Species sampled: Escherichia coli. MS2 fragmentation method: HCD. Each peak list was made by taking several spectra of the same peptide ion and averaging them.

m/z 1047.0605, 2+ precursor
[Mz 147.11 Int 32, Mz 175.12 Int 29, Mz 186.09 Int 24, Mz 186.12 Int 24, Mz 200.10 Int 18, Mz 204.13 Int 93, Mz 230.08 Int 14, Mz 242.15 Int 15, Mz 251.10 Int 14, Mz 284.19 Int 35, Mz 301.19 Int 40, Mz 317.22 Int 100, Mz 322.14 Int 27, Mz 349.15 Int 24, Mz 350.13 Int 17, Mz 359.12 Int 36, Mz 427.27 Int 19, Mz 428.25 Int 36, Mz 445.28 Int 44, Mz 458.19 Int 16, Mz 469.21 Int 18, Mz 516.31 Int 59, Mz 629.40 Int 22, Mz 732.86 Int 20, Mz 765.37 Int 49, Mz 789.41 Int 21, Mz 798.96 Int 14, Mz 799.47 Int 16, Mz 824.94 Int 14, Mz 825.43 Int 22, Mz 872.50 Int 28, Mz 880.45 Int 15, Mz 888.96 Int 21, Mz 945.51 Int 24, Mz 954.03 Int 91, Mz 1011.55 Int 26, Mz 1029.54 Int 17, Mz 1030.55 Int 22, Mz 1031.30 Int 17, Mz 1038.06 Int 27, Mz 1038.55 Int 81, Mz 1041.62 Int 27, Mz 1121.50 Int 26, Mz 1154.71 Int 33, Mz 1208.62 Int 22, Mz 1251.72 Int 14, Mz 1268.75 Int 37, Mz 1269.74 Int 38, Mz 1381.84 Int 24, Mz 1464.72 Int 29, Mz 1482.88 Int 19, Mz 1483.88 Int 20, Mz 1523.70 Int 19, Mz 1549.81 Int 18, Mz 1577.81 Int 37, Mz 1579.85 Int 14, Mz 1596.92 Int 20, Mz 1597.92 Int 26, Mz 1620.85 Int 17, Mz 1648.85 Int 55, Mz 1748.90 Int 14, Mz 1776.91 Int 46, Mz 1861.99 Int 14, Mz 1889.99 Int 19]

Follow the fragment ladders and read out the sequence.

The precursor ion at m/z 1047.0605 carries charge 2+, so its neutral mass is 2092.106 Da.

y ladder as read from the C-terminus, with water plus a proton (19.018) as the base:
y1 147.11: +128.09 = K
y2 204.13: +57.02 = G
y3 317.22: +113.09 = L/I
y4 445.28: +128.06 = Q
y5 516.31: +71.03 = A
y6 629.40: +113.09 = L/I
y(n) 1041.62: +412.22 = a gap (residues unknown)
y(n) 1154.71: +113.09 = L/I
y(n) 1268.75: +114.04 = N
y(n) 1381.84: +113.09 = L/I
y(n) 1482.88: +101.04 = T
y(n) 1596.92: +114.04 = N
Spacing between the final y ion and MH+: 496.19 = a gap (residues unknown)

With a proton (1.007) as the starting point, the b ladder from the N-terminus reads:
b(n) 350.13: +349.12 = a gap that fits W + Y (order open)
b(n) 1464.72: +1114.59 = a gap (residues unknown)
b(n) 1577.81: +113.09 = L/I
b(n) 1648.85: +71.04 = A
b(n) 1776.91: +128.06 = Q
b(n) 1889.99: +113.08 = L/I
Gap between the last b ion and the whole peptide (MH+, less water): 185.11 = a gap that fits G + K (order open)

From b 350.13, y 1596.92 and the neutral mass: 147.07 = F

Partial sequence: <gap 349.12>FNTLNL<gap 412.22>LAQLGK. Each L may be isoleucine.

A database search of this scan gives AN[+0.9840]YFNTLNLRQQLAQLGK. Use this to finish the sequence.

349.12 = AN[+0.9840]Y (calculated 349.127)
412.22 = RQQ (calculated 412.218)
Its calculated mass is 2092.107 Da, and the precursor gives 2092.106.

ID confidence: 0.98
Fragment matches:
mz,ion
147.11,y1+
204.13,y2+
317.22,y3+
445.28,y4+
516.31,y5+
629.40,y6+
1041.62,y9+
1154.71,y10+
1268.75,y11+
1381.84,y12+
1482.88,y13+
1596.92,y14+
798.96,y14++
872.50,y15++
954.03,y16++
1011.55,y17++
350.13,b3+
1208.62,b10+
1464.72,b12+
732.86,b12++
1577.81,b13+
789.41,b13++
1648.85,b14+
824.94,b14++
1776.91,b15+
888.96,b15++
1889.99,b16+
945.51,b16++
186.12,y2-H2O+
427.27,y4-H2O+
428.25,y4-NH3+
1251.72,y11-NH3+
880.45,b15-NH3++
322.14,a3+
1549.81,a13+
1620.85,a14+
1748.90,a15+
1861.99,a16+
1038.06,parent-H2O++
1038.55,parent-NH3++
200.10,internal AQ
242.15,internal QL
799.47,y14++ isotope
825.43,b14++ isotope
1269.74,y11+ isotope
1483.88,y13+ isotope
1597.92,y14+ isotope